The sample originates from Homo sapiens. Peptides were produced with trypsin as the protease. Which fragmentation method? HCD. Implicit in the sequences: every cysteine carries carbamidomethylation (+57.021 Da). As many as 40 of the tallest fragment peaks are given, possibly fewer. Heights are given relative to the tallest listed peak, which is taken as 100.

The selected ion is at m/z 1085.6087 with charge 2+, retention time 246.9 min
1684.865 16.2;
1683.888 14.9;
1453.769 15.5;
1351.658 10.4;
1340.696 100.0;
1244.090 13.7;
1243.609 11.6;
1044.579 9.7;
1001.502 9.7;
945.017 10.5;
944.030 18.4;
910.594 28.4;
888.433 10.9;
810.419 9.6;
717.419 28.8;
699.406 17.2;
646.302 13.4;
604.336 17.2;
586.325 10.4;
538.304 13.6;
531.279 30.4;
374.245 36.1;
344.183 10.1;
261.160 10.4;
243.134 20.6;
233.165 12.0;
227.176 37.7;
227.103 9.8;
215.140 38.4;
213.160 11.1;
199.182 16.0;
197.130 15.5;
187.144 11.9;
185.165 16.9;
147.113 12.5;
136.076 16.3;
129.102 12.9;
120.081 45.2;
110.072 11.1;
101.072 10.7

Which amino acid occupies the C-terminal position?
Lysine [K].

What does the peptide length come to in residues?
19 residues long.

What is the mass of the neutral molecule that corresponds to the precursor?
2169.203 Da, found by subtracting 1.00728 from the m/z and multiplying the difference by 2.

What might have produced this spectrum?
LLFITEIPELILEDPSEAK
P(correct): 0.99

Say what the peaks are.
147.113 → y1
531.279 → y5
646.302 → y6
888.433 → y8
1340.696 → y12
1453.769 → y13
227.176 → b2
374.245 → b3
717.419 → b6
129.102 → y1-H2O
699.406 → b6-H2O
199.182 → a2
187.144 → int IT-CO
197.130 → int IT-H2O
215.140 → int IT
227.103 → int PE
233.165 → int LF-CO
243.134 → int EI
261.160 → int LF
344.183 → int ITE
120.081 → imm. F

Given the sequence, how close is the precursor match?
The mass error is +9.6 ppm, as the calculated m/z is 1085.5983.

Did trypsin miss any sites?
No missed sites.